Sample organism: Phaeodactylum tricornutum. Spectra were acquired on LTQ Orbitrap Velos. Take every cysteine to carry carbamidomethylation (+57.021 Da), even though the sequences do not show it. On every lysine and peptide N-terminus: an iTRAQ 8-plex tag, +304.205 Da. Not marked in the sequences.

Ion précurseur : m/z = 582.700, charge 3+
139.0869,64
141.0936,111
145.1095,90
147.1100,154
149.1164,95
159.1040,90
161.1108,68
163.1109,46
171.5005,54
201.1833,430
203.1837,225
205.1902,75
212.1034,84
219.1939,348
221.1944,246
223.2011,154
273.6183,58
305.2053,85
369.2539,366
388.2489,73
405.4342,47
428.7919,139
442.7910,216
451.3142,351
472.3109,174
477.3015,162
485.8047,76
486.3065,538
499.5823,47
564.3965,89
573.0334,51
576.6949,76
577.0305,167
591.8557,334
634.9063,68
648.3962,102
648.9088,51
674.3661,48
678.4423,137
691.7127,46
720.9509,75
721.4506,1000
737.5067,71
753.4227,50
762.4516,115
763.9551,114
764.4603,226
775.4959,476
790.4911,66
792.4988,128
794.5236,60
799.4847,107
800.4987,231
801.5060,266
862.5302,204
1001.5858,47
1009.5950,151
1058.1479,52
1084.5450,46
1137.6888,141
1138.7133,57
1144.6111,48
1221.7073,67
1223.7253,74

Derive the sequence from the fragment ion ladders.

Neutral precursor mass: 1745.078 Da, from m/z 582.700 at charge 3+.

y ions: C-terminus first, starting mass water plus a proton (19.018):
y1 451.3142: +432.2964 = K(+304.21)
y2 564.3965: +113.0823 = L/I
y3 678.4423: +114.0458 = N
y4 775.4959: +97.0536 = P
y5 862.5302: +87.0343 = S
y6 1009.5950: +147.0648 = F
Interval from the last y ion to the full peptide (MH+): 736.49 = K(+304.21) with the terminal +304.21

Assigned peptide KFSPNIK, theoretical mass 1745.097 Da. The steps do not tell L from I, so the letters chosen there are not shown by the ladders.

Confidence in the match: very strong, 99%
What each peak is:
intact tag 305.2053
b1++ 369.2539
y4++ 388.2489
b2++ 442.7910
y1 451.3142
b3-H2O++ 477.3015
b3++ 486.3065
y2 564.3965
precursor-H2O+++ 576.6949
precursor-NH3+++ 577.0305
b5++ 591.8557
b6++ 648.3962
b6++ isotope 648.9088
y3 678.4423
b1 737.5067
y4 775.4959
y5 862.5302
y6 1009.5950